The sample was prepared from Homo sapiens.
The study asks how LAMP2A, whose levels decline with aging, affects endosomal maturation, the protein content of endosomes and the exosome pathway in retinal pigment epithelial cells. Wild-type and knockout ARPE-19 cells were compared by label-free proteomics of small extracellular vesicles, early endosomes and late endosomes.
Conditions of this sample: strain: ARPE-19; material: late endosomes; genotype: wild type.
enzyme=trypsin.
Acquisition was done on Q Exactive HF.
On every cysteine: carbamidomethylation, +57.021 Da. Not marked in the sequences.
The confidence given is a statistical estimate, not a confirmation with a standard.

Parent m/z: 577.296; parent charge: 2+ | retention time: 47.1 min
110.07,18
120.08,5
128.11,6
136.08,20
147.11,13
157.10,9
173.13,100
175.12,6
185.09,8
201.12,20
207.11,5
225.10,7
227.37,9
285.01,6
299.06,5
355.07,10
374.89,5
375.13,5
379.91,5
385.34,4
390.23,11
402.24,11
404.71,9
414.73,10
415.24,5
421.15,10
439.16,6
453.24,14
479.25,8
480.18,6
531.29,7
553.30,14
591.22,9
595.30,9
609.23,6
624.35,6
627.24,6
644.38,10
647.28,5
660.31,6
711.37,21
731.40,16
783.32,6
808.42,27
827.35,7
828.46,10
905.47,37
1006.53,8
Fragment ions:
175.12,y1+
402.24,y4+
531.29,y5+
644.38,y6+
731.40,y7+
828.46,y8+
414.73,y8++
Sequences that fit:
1. (-17.03)-QDVPSLEGAVR (fairly confident)
Formula: C49H80N14O18 | Bond coverage: 6 of 10 | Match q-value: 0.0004 | Neutral mass: 1152.577 Da | Order not shown by the fragments: Q1-V3, G8-V10